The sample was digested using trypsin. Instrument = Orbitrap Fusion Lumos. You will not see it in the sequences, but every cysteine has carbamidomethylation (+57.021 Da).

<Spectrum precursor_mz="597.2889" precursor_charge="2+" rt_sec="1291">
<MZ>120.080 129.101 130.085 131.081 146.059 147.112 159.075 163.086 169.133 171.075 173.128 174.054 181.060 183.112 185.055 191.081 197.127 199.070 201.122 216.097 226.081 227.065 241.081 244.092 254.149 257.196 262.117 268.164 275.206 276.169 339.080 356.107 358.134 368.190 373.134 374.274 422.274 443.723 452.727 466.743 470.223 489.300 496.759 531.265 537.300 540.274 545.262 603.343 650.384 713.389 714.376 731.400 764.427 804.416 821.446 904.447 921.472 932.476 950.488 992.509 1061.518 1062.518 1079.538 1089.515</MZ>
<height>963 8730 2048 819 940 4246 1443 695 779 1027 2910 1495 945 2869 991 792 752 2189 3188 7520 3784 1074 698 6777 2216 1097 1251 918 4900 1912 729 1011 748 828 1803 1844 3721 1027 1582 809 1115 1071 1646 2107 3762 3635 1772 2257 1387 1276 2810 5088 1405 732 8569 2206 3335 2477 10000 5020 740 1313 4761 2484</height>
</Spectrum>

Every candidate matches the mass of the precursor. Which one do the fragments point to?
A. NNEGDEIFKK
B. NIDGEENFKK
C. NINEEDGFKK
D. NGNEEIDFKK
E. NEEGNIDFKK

E fits best.

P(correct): 99%
Identified fragments: {"y1": 147.112, "y2": 275.206, "y3": 422.274, "y4": 537.300, "y5": 650.384, "y6": 764.427, "y7": 821.446, "y8": 950.488, "y9": 1079.538, "y9^2+": 540.274, "b2": 244.092, "b3": 373.134, "y1-H2O": 129.101, "y1-NH3": 130.085, "y2-H2O": 257.196, "y7-NH3": 804.416, "y8-H2O": 932.476, "y8-H2O^2+": 466.743, "y9-H2O": 1061.518, "y9-H2O^2+": 531.265, "b2-H2O": 226.081, "b2-NH3": 227.065, "b3-NH3": 356.107, "a2": 216.097, "internal FK": 276.169, "imm F": 120.080}